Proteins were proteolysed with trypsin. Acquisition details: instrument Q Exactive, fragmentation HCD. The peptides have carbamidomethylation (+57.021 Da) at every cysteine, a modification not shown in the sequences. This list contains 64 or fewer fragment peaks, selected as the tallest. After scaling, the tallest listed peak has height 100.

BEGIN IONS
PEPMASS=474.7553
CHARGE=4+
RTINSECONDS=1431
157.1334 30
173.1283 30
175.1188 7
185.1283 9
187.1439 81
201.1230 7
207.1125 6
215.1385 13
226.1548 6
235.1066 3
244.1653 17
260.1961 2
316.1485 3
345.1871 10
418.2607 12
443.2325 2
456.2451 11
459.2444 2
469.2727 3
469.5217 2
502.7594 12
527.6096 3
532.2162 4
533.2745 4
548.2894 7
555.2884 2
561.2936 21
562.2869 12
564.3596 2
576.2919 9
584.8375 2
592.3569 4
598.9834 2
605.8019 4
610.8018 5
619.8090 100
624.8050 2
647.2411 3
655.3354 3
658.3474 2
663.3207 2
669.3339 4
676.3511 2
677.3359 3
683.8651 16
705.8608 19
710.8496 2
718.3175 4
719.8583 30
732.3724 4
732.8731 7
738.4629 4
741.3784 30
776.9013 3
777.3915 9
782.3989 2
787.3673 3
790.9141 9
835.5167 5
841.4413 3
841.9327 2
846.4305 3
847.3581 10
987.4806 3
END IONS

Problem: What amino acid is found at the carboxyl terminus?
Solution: Residue: lysine (K).

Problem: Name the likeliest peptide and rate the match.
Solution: TLTVDMRDEPGARPIPK
Est. probability: 99%

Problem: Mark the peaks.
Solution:
244.1653 → y2 +PK
738.4629 → y7
835.5167 → y8 +P
418.2607 → y8^2+
683.8651 → y12^2+
456.2451 → y12^3+
741.3784 → y13^2+ +D
790.9141 → y14^2+ +V
527.6096 → y14^3+
841.4413 → y15^2+ +T
561.2936 → y15^3+
598.9834 → y16^3+ +L
215.1385 → b2 +TL
226.1548 → y2-18
732.3724 → y13-18^2+
732.8731 → y13-17^2+
782.3989 → y14-17^2+
187.1439 → a2
316.1485 → internal TVD
532.2162 → internal MRDE
592.3569 → internal PGARPI

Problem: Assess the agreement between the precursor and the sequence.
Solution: The calculated value is m/z 474.7556, and the resulting error is -0.7 ppm.

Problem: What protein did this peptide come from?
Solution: Uncharacterized protein At2g34160-like (LOC104233997, A0A1U7XH38, Nicotiana sylvestris), residues 82 to 98; number of other genes with the same peptide: 1.

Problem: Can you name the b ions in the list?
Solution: b2.